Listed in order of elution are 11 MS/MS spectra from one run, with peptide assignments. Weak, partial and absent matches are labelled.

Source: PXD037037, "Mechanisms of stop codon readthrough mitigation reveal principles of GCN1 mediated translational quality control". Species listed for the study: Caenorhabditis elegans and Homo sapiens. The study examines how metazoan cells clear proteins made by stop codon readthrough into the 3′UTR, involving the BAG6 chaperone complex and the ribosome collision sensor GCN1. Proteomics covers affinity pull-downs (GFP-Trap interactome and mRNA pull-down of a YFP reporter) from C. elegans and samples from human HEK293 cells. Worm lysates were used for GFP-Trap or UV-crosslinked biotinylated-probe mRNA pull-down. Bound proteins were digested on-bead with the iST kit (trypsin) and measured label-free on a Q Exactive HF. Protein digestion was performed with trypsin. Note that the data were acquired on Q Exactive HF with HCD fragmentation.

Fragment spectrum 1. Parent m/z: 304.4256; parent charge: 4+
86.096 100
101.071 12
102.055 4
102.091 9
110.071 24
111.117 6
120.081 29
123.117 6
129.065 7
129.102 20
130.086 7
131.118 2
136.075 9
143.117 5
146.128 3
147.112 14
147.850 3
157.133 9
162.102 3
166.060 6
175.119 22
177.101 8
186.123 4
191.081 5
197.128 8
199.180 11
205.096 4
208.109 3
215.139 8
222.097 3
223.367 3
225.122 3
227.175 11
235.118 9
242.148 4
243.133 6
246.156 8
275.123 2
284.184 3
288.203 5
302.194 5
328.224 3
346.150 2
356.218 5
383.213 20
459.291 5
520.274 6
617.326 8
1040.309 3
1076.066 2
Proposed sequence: ILEIQPHHAR as its M+1 isotope
Conf.: near certain
Elemental formula: C54H88N18O14
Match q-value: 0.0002
Protein: GPI ethanolamine phosphate transferase 3, catalytic subunit (PIGO, Q8TEQ8)
Species: Homo sapiens
Observed mass: 1213.673 Da (M+1 peak)
Peak annotations: 86.096 [immonium L/I], 110.071 [immonium H], 175.119 [y1], 383.213 [y3], 101.071 [immonium Q], 227.175 [b2], 199.180 [a2], 235.118 [int. PH], 246.156 [y2], 215.139 [int. LE-CO], 617.326 [y5], 243.133 [int. LE], 520.274 [y4], 356.218 [b3], 242.148 [int. IQ], 102.055 [immonium E], 225.122 [int. LE-H2O], 328.224 [a3], 275.123 [int. HH]

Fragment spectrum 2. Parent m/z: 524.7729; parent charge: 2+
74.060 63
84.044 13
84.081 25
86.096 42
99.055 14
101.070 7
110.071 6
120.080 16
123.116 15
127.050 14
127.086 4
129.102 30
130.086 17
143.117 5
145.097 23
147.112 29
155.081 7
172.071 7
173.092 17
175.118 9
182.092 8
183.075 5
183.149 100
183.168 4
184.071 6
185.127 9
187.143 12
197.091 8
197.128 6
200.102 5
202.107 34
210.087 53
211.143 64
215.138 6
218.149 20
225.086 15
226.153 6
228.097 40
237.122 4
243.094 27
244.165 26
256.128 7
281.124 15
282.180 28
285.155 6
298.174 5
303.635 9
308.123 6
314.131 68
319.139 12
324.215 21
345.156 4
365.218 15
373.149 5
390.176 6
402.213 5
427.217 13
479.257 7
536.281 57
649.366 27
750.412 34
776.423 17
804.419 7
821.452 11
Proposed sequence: GS(-18.01)TATLGNFAK
Conf.: likely
Alternative assignments: GST(-18.01)ATLGNFAK, long shot
The peaks do not settle the modification site.
Protein: Small ribosomal subunit protein uS5 (rps-2, P51403)
Species: Caenorhabditis elegans
Observed mass: 1047.531 Da
Peak annotations (best match): 74.060 [immonium T], 536.281 [y5], 210.087 [b3-H2O], 86.096 [immonium L/I], 228.097 [b3], 750.412 [y7], 129.102 [y1-H2O], 147.112 [y1], 649.366 [y6], 84.081 [immonium K-NH3], 218.149 [y2], 130.086 [y1-NH3], 120.080 [immonium F], 365.218 [y3], 281.124 [b4-H2O], 127.050 [b2], 99.055 [a2], 319.139 [int. GNF], 821.452 [y8], 479.257 [y4], 804.419 [y8-NH3], 285.155 [int. LGN], 390.176 [int. GNFA], 200.102 [a3]

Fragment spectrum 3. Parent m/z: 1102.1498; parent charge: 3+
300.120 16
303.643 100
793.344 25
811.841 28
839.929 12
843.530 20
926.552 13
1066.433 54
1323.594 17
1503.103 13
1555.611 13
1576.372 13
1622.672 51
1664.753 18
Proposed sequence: EATPSPISESHSDETIPSDSGIGTDNNSTSDR as its M+1 isotope
Conf.: toss-up
Observed mass: 3303.428 Da (M+1 peak)
Peak annotations: 1066.433 [y10], 1622.672 [y16], 811.841 [y16++], 793.344 [y7], 1323.594 [y13]

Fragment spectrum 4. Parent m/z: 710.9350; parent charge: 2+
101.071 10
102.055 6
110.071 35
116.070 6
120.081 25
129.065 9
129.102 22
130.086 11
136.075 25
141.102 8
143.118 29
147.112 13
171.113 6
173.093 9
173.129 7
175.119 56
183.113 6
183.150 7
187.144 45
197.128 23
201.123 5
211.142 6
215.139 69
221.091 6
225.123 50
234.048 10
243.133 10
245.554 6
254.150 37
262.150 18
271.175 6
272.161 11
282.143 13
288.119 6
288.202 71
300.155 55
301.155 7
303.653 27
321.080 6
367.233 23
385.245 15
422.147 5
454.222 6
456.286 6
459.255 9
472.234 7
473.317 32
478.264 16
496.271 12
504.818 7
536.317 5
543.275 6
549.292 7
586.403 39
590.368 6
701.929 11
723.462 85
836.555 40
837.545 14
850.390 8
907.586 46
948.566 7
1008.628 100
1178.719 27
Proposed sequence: ELGITALHIK(+57.02)LR
Conf.: very likely
Elemental formula: C64H113N19O17
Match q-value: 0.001
Protein: Small ribosomal subunit protein uS11 (RPS14, P62263)
Species: Homo sapiens
Observed mass: 1419.855 Da
Peak annotations: 1008.628 [y8], 723.462 [y5], 288.202 [y2], 215.139 [a2], 175.119 [y1], 300.155 [b3], 225.123 [b2-H2O], 907.586 [y7], 836.555 [y6], 586.403 [y4], 110.071 [immonium H], 473.317 [y3], 143.118 [int. LG-CO], 385.245 [int. LGIT], 282.143 [b3-H2O], 496.271 [b5-H2O], 272.161 [a3], 701.929 [p-H2O++], 243.133 [b2], 173.093 [int. TA], 504.818 [y8++], 456.286 [y3-NH3], 102.055 [a1], 171.113 [int. LG], 271.175 [y2-NH3]

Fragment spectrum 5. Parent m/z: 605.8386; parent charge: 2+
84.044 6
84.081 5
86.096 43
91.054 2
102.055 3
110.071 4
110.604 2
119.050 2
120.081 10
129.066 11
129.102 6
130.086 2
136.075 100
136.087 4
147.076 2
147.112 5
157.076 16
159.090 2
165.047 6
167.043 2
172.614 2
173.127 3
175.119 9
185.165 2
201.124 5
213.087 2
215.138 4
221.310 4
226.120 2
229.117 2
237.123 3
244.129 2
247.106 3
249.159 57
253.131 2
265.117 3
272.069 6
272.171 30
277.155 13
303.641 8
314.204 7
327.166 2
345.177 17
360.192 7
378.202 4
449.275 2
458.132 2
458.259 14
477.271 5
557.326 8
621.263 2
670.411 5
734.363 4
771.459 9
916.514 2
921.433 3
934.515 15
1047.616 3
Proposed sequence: YLYTLVITD(-18.01)K
Conf.: very likely
Elemental formula: C59H91N11O16
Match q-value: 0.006
Protein: Large ribosomal subunit protein eL38 (RPL38, P63173)
Species: Homo sapiens
Observed mass: 1209.663 Da
Peak annotations: 136.075 [immonium Y], 249.159 [a2], 86.096 [immonium L/I], 345.177 [y3], 934.515 [y8], 458.259 [y4], 277.155 [b2], 771.459 [y7], 557.326 [y5], 360.192 [int. LYT-H2O], 314.204 [int. TLV], 129.102 [y1-H2O], 84.081 [immonium K-NH3], 477.271 [int. YTLV], 147.112 [y1], 670.411 [y6], 215.138 [int. TL], 378.202 [int. LYT], 265.117 [int. YT], 237.123 [int. YT-CO], 247.106 [int. YT-H2O], 1047.616 [y9], 244.129 [y2], 916.514 [y8-H2O], 130.086 [y1-NH3], 226.120 [y2-H2O], 327.166 [y3-H2O]

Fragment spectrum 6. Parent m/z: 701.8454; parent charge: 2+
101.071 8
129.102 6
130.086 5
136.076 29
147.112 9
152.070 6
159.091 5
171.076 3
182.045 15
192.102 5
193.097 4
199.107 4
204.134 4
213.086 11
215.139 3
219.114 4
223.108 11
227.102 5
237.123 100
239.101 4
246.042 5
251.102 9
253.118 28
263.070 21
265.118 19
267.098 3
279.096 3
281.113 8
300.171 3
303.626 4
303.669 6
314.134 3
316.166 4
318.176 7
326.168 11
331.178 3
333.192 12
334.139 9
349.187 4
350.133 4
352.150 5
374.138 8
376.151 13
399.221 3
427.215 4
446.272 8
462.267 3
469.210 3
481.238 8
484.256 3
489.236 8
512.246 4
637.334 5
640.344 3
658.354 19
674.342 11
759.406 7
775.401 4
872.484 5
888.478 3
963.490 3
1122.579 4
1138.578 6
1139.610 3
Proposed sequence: unidentified
Observed mass: 1401.676 Da

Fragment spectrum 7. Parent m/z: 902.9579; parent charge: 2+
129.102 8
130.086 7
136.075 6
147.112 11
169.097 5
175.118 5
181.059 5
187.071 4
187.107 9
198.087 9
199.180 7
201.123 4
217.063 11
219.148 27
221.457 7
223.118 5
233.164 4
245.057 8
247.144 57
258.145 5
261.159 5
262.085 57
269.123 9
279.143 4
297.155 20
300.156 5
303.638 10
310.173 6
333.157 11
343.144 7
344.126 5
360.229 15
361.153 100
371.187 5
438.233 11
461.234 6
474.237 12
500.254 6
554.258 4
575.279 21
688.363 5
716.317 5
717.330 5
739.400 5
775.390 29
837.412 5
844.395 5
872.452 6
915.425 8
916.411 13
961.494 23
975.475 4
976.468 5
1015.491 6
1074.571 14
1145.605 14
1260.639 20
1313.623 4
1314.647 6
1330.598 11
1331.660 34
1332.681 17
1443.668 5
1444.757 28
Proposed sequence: M(+15.99)NVLADALK(+58.01)SINNAEK
Conf.: likely
Observed mass: 1803.901 Da
Peak annotations: 361.153 [b3], 262.085 [b2], 1331.660 [y12], 775.390 [y7], 1444.757 [y13], 961.494 [y8], 575.279 [y5], 297.155 [b3-CH4SO], 1260.639 [y11], 1074.571 [y9], 1145.605 [y10], 474.237 [b4], 147.112 [y1], 333.157 [a3], 198.087 [b2-CH4SO], 129.102 [y1-H2O], 245.057 [b2-NH3], 343.144 [b3-H2O], 130.086 [y1-NH3], 1314.647 [y12-NH3], 461.234 [y4], 344.126 [b3-NH3], 688.363 [y6], 300.156 [int. LAD], 258.145 [y2-H2O], 201.123 [int. SI], 187.071 [int. AD]

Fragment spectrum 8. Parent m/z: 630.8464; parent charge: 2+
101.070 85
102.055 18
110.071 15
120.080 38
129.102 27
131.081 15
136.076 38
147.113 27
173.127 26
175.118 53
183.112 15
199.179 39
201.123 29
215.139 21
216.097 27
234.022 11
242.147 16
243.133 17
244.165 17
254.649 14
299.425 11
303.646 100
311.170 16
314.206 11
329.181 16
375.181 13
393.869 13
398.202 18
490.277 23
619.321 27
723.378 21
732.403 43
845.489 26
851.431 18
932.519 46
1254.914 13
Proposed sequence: LSQSLLELW(+15.99)R
Conf.: likely
Observed mass: 1259.678 Da
Peak annotations: 101.070 [immonium Q], 175.118 [y1], 932.519 [y7], 732.403 [y5], 201.123 [b2], 619.321 [y4], 845.489 [y6], 173.127 [a2], 490.277 [y3], 398.202 [b4-H2O], 102.055 [immonium E], 311.170 [b3-H2O], 329.181 [b3], 183.112 [b2-H2O], 314.206 [int. SLL]

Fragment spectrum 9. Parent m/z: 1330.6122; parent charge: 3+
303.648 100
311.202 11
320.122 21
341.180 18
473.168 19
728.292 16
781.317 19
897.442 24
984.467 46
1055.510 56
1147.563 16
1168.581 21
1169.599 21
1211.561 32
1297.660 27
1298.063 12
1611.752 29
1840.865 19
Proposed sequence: GFDFQWPQPDKPM(+15.99)FFYVTQGQEEIASSGTSYLNR as its M+3 isotope
Conf.: likely
Alternative assignments: GFDFQWPQ(+0.98)PDKPM(+15.99)FFYVTQGQEEIASSGTSYLNR as its M+2 isotope, long shot
The 1 Da shift has two readings: isotope or deamidation.
Observed mass: 3988.815 Da (M+3 peak)
Peak annotations (best match): 1055.510 [y10], 984.467 [y9], 1611.752 [y15], 1297.660 [y12], 897.442 [y8], 1168.581 [y11], 320.122 [b3], 1840.865 [y17], 781.317 [b6], 341.180 [int. PDK]

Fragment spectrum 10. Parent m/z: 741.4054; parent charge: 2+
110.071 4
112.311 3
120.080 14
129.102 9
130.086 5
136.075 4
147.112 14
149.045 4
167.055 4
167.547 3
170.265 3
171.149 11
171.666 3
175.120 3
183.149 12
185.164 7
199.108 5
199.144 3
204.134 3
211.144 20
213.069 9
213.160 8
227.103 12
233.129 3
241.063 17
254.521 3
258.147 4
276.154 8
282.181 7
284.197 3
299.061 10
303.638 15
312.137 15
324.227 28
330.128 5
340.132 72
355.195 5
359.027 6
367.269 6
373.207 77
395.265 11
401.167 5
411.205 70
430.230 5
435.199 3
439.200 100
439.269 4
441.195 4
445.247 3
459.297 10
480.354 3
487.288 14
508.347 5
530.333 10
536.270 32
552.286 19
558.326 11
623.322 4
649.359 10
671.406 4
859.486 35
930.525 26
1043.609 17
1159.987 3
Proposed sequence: C(+39.99)PVVLAPLLYPEK
Conf.: likely
Observed mass: 1480.796 Da
Peak annotations: 439.200 [b4], 373.207 [y3], 340.132 [b3], 411.205 [a4], 859.486 [y7], 536.270 [y4], 324.227 [int. PLL], 930.525 [y8], 211.144 [int. PL], 552.286 [b5], 241.063 [b2], 1043.609 [y9], 312.137 [a3], 487.288 [int. PLLY], 147.112 [y1], 227.103 [int. PE], 183.149 [int. PL-CO], 171.149 [int. VV-CO], 395.265 [int. LAPL], 649.359 [y5], 129.102 [y1-H2O], 213.069 [a2], 213.160 [int. VL], 276.154 [y2], 282.181 [int. LAP], 185.164 [int. VL-CO], 199.108 [int. PE-CO], 355.195 [y3-H2O], 130.086 [y1-NH3], 136.075 [immonium Y], 623.322 [b6], 258.147 [y2-H2O], 284.197 [int. VLA], 199.144 [int. VV]

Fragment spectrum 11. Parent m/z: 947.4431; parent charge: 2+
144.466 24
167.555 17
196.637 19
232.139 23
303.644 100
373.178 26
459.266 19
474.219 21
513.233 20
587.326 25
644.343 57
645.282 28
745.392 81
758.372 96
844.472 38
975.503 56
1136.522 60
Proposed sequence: VGDTC(+57.02)VWDSKVENQQK as its M+1 isotope
Conf.: toss-up
Observed mass: 1892.872 Da (M+1 peak)
Peak annotations: 745.392 [y6], 373.178 [b4]